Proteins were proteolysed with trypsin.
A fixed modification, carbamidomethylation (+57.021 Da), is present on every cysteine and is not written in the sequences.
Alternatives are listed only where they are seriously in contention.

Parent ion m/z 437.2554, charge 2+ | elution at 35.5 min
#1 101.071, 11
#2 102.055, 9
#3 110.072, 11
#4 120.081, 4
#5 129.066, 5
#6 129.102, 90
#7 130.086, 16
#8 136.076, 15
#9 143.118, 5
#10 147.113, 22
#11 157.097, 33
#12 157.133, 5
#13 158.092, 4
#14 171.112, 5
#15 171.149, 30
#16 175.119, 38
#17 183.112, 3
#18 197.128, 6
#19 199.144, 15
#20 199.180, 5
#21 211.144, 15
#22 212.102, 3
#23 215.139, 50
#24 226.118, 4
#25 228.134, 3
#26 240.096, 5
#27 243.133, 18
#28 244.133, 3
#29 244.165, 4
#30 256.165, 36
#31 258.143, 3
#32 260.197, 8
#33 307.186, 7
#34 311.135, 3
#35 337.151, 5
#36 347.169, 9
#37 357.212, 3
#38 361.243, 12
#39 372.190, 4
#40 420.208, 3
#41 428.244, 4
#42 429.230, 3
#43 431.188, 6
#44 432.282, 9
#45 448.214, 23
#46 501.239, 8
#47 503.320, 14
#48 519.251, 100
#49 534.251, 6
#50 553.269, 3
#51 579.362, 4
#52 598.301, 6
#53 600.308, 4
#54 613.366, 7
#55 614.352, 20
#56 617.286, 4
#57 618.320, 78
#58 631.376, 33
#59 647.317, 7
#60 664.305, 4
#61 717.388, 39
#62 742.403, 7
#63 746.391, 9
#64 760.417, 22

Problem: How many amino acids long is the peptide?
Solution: 8 residues in total.

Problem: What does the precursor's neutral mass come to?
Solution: 872.496 Da, calculated as (m/z − 1.00728) × 2.

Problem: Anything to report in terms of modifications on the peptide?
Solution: No, none.

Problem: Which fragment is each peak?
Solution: 147.113 (y1 +K), 260.197 (y2 +L), 361.243 (y3 +T), 432.282 (y4 +A), 503.320 (y5 +A), 631.376 (y6 +Q), 760.417 (y7 +E), 243.133 (b2 +LE), 129.102 (y1-H2O), 130.086 (y1-NH3), 613.366 (y6-H2O), 614.352 (y6-NH3), 307.186 (y6-H2O(2+)), 742.403 (y7-H2O), 215.139 (a2), 428.244 (precursor-H2O(2+)), 357.212 (int. AATL), 101.071 (imm(Q)), 102.055 (imm(E))

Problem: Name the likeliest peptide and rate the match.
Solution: LEQAATLK
Match probability: 99%
Probable co-eluting peptide: GVVVATGDR (2+), giving 157.097 (b2), 175.119 (y1), 256.165 (b3), 347.169 (y3), 448.214 (y4), 519.251 (y5), 618.320 (y6), 717.388 (y7)